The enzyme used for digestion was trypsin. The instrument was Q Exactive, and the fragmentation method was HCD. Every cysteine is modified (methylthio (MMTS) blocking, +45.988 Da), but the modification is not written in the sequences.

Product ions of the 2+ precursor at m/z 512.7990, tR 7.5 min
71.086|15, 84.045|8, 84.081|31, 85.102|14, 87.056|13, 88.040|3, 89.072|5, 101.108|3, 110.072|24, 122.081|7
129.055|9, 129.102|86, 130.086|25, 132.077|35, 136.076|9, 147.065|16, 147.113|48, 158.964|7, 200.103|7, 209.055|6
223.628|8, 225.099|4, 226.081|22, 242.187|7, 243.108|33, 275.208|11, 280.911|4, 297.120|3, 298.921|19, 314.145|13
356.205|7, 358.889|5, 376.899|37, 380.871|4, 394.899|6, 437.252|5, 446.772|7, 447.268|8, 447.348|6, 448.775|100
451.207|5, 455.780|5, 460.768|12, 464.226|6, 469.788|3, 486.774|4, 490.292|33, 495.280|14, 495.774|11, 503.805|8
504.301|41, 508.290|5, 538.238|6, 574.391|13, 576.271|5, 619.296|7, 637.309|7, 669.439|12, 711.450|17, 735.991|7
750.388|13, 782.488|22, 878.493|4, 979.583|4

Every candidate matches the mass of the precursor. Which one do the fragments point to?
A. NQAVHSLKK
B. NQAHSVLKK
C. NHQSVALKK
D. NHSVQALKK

Best fit: B
Matched b and y ions stand at 10 for A, 13 for B, 6 for C and 6 for D.

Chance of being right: 99%
Peak labels:
mz,ion
84.045,imm(Q-NH3)
84.081,imm(K-NH3)
87.056,a1
101.108,imm(K)
110.072,imm(H)
129.102,y1-H2O
130.086,y1-NH3
147.113,y1
225.099,b2-H2O
226.081,b2-NH3
243.108,b2
275.208,y2
297.120,b3-NH3
314.145,b3
437.252,int(HSVL)
446.772,y8-H2O^2
447.268,y8-NH3^2
451.207,b4
455.780,y8^2
538.238,b5
574.391,y5
619.296,b6-H2O
637.309,b6
711.450,y6
750.388,b7
782.488,y7
878.493,b8